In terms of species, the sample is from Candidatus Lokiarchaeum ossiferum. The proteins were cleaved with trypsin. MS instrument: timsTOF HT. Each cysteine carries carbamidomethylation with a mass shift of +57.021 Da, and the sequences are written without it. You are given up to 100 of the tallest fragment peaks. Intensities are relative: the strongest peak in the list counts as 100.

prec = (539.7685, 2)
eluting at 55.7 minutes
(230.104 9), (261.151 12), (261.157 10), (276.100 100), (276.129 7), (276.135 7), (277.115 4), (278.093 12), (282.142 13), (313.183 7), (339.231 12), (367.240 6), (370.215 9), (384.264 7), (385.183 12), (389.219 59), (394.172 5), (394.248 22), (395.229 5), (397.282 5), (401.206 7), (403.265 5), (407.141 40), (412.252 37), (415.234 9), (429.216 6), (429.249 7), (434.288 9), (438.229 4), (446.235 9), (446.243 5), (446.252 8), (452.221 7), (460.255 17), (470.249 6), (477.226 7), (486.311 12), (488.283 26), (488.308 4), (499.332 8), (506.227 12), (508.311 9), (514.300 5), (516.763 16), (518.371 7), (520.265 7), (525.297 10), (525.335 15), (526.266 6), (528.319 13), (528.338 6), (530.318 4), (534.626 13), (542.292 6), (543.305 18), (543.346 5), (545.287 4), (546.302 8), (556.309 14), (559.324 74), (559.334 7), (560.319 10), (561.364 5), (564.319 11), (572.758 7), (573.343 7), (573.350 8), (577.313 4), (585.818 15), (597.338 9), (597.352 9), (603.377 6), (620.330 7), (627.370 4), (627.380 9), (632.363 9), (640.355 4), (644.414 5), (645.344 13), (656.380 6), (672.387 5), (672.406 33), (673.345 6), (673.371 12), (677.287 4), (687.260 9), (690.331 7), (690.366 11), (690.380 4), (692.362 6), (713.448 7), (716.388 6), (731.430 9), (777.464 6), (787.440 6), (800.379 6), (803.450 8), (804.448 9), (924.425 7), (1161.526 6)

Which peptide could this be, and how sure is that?
IFQVAIMPC (prob. 0.90)

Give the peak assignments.
y2 276.100, y3 407.141, y6 690.331, b2 261.157, b3 389.219, b4 488.283, b5 559.324, b6 672.406, b7 803.450, b5-NH3 542.292, a6 644.414, internal QVAI 412.252, internal VAIM 415.234

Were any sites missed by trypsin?
Zero.

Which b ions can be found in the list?
b2, b3, b4, b5, b6 and b7.

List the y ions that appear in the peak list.
y2, y3 and y6.